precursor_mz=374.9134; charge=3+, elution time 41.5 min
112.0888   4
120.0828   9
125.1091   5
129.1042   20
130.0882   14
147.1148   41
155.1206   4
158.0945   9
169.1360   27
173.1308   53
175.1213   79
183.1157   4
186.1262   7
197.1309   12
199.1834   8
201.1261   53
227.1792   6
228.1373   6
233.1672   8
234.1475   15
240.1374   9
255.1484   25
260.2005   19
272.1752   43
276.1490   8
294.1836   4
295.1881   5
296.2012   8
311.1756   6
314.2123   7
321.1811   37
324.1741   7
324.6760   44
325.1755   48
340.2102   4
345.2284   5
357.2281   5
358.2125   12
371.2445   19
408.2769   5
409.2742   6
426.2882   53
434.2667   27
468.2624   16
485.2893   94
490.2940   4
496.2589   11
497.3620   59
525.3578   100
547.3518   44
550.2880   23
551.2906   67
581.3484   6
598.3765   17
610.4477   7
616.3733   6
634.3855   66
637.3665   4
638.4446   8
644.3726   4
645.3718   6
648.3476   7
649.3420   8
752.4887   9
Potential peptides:
1. RIVGVINVPR - secure
Calculated mass: 1121.7033 Da
Explained intensity: 42%
Backbone bonds with an ion: 6 of 9
Protein: Short-chain dehydrogenase (CKN69_07555, A0A2R7ZZL5)
Protein positions: 224-233
Residues the ladder does not order: R1-G4
Annotation: imm R-NH3 112.0888, y1-NH3 158.0945, y1 175.1213, y3 2+ 186.1262, y2-NH3 255.1484, y2 272.1752, int NVP 311.1756, y3 371.2445, b4-H2O 408.2769, b4 426.2882, y4-NH3 468.2624, y4 485.2893, a5 497.3620, b5 525.3578, y5-NH3 581.3484, y5 598.3765, a6 610.4477, b6 638.4446, b7 752.4887
Probable second peptide in the scan: LSLLSSK/2 at m/z 374.24, with y1 147.1148, b2 201.1261, y2 234.1475, b3 314.2123, y3 321.1811, y4 434.2667, y5 547.3518, y6 634.3855

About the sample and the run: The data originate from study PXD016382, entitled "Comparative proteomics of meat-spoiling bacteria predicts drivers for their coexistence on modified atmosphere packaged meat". Experimental condition: material: bacterial cells; medium: meat simulation medium; time: exponential growth phase. Cleaved with trypsin. The measurements used Q Exactive HF-X as the mass spectrometer and HCD for fragmentation.